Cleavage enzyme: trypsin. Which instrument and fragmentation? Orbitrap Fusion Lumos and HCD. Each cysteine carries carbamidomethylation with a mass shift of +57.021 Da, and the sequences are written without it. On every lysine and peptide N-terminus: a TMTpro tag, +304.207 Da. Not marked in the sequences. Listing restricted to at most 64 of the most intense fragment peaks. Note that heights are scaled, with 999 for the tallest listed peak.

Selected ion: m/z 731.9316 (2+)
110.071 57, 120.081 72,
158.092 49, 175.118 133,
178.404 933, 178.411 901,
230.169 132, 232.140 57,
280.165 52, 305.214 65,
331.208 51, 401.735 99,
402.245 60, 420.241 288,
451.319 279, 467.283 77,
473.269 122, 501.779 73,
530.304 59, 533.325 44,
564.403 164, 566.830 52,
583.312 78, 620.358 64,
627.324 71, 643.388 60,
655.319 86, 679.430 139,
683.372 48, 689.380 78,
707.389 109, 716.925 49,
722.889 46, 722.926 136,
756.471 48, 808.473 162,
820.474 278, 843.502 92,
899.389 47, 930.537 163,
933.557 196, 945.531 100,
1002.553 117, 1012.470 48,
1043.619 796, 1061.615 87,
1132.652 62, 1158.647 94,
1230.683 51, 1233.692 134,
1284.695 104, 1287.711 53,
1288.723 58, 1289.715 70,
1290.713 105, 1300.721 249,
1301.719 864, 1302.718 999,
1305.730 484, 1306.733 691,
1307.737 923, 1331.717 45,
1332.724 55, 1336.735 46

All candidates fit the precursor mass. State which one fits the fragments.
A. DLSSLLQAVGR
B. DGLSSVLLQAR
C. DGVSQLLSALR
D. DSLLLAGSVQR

Candidate A.

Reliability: 0.99
Peak annotations:
175.118	y1
232.140	y2
331.208	y3
402.245	y4
530.304	y5
643.388	y6
756.471	y7
843.502	y8
930.537	y9
1043.619	y10
420.241	b1
533.325	b2
620.358	b3
707.389	b4
820.474	b5
933.557	b6
1061.615	b7
1132.652	b8
158.092	y1-NH3
689.380	b4-H2O
722.926	prec-H2O^2+
305.214	cleaved tag